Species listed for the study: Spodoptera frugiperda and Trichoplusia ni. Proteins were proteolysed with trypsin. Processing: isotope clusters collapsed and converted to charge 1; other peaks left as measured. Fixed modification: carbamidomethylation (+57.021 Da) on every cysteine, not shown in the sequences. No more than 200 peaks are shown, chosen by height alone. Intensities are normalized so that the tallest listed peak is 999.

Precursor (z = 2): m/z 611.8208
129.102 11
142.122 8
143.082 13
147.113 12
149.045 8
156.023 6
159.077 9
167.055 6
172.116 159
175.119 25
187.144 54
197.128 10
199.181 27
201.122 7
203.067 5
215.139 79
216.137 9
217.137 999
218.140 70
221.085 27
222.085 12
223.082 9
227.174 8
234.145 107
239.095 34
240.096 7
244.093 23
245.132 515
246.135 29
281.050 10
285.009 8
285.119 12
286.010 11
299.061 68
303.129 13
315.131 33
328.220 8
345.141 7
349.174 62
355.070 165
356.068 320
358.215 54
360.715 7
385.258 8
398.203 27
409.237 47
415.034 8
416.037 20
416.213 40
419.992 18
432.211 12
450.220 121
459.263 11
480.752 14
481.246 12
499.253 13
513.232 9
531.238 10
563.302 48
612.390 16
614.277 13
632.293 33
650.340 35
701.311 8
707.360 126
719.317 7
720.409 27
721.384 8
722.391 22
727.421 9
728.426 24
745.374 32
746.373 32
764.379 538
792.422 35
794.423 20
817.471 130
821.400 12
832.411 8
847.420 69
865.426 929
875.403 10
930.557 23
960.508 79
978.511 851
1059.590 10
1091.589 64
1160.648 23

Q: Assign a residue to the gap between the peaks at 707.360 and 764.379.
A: The spacing comes out at 57.019. That corresponds to glycine (G), residue mass 57.021.

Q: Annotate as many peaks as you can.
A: 147.11 [y1 +K]; 234.15 [y2 +S]; 349.17 [y3 +D]; 450.22 [y4 +T]; 563.30 [y5 +L]; 650.34 [y6 +S]; 707.36 [y7 +G]; 764.38 [y8 +G]; 865.43 [y9 +T]; 978.51 [y10 +I]; 1091.59 [y11 +I]; 245.13 [b2 +MI]; 358.22 [b3 +I]; 459.26 [b4 +T]; 129.10 [y1-H2O]; 216.14 [y2-H2O]; 432.21 [y4-H2O]; 746.37 [y8-H2O]; 847.42 [y9-H2O]; 960.51 [y10-H2O]; 480.75 [y10-H2O²⁺]; 481.25 [y10-NH3²⁺]; 217.14 [a2]; 159.08 [TG internal]; 187.14 [IT-CO internal]; 197.13 [IT-H2O internal]; 199.18 [II-CO internal]; 201.12 [SL internal]; 203.07 [DS internal]; 215.14 [IT internal]; 227.17 [II internal]; 303.13 [TGGS internal]; 218.14 [a2 iso1]; 246.14 [b2 iso1]

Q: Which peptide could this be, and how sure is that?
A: MIITGGSLTDSK
Posterior probability: 99%

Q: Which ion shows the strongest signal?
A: m/z 217.137 is due to a2, that is, the first 2 residues (MI), charge 1+, minus CO.

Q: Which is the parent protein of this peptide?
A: Deoxyribonuclease TATDN1 (LOC113502851, A0A7E5WI65, Trichoplusia ni), residues 51 to 62.

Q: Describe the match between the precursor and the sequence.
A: m/z calculated: 611.8210. Resulting error: -0.4 ppm.